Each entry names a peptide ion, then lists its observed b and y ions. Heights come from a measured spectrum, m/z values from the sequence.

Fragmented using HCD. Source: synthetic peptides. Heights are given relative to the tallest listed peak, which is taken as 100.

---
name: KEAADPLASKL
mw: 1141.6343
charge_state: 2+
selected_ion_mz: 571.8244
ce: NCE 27
mz: [628.403, 515.246, 883.452, 1014.547, 796.420, 885.504, 725.383, 347.229, 260.197, 506.277, 132.102, 814.467, 418.266, 743.430, 258.145, 329.182, 400.219]
relInt: [100, 68, 62, 50, 47, 44, 21, 20, 17, 14, 12, 11, 9, 9, 8, 6, 6]
annotation: ["y6", "b5", "b9", "y10", "b8", "y9", "b7", "y3", "y2", "b10^2", "y1", "y8", "y4", "y7", "b2", "b3", "b4"]

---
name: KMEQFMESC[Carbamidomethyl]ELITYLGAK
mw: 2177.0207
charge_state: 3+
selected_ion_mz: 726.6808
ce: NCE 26
mz: [652.366, 765.451, 878.535, 1007.577, 1300.501, 551.319, 924.395, 795.353, 650.754, 275.171, 664.312, 1011.427, 1413.585, 388.255, 707.296, 584.308, 462.701, 517.244, 814.362, 147.113, 1171.458, 506.217, 1254.640, 383.229, 1167.608, 763.838, 218.150, 389.185, 586.233, 398.180]
relInt: [100, 91, 45, 31, 29, 24, 23, 20, 19, 18, 18, 17, 15, 13, 11, 9, 9, 8, 8, 7, 7, 7, 6, 5, 5, 3, 3, 2, 2, 2]
annotation: ["y6", "y7", "y8", "y9", "b10", "y5", "b7", "b6", "b10^2", "y3", "b5", "b8", "b11", "y4", "b11^2", "y10^2", "b7^2", "b4", "b13^2", "y1", "b9", "b8^2", "y11", "y7^2", "y10", "b12^2", "y2", "b3", "b9^2", "b6^2"]

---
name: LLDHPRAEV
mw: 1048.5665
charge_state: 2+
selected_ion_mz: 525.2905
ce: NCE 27
mz: [571.320, 823.406, 412.206, 354.693, 468.749, 708.379, 466.751, 479.261, 227.175, 936.490, 342.202, 474.267, 118.086]
relInt: [100, 82, 59, 43, 42, 39, 29, 28, 21, 11, 11, 5, 5]
annotation: ["y5", "y7", "y7^2", "y6^2", "y8^2", "y6", "b8^2", "b4", "b2", "y8", "b3", "y4", "y1"]